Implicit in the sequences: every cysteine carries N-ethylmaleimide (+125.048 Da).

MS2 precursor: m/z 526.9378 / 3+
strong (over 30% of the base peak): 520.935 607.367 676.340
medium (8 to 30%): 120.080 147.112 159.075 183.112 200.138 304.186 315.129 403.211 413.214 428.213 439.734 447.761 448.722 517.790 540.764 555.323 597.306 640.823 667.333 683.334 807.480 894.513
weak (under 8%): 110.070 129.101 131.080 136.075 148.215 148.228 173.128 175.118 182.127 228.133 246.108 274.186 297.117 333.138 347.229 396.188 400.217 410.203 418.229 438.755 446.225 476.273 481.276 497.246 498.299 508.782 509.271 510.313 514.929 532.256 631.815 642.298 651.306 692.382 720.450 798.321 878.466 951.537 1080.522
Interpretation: QVASLSDWHHASLK, probability 99%
Explained intensity: 47%
Cleavages seen: 10 of 13
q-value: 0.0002
Protein's organism: Rhodotorula toruloides
Measured neutral mass: 1577.792 Da
Order not fixed by the main ion series: Q1-V2, H10-A11, S12-L13
Ion assignments:
y1 147.112
y3 347.229
y5 555.323
y6 692.382
y7 878.466
y7(2+) 439.734
y8(2+) 497.246
y9 1080.522
y9(2+) 540.764
y10(2+) 597.306
y11(2+) 640.823
y12(2+) 676.340
b2 228.133
y1-H2O 129.101
y9-NH3(2+) 532.256
y11-H2O(2+) 631.815
y12-H2O(2+) 667.333
b5-H2O 481.276
b7-H2O 683.334
b12-H2O(2+) 651.306
a2 200.138
prec-H2O(3+) 520.935
int AS-CO 131.080
int AS 159.075
imm H 110.070

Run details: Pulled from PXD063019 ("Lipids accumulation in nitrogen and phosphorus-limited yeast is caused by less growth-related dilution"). Organisms in this study: Yarrowia lipolytica and Rhodotorula toruloides. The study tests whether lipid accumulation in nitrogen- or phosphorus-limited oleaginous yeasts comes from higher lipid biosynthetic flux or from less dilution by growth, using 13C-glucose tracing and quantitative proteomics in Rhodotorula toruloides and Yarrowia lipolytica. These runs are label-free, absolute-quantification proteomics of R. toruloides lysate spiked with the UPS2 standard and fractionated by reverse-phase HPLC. Sample details: strain: IFO0880; material: cells; method: label-free data-dependent acquisition, Orbitrap Fusion Lumos. Digestion was done with trypsin. Peptides were fragmented with HCD.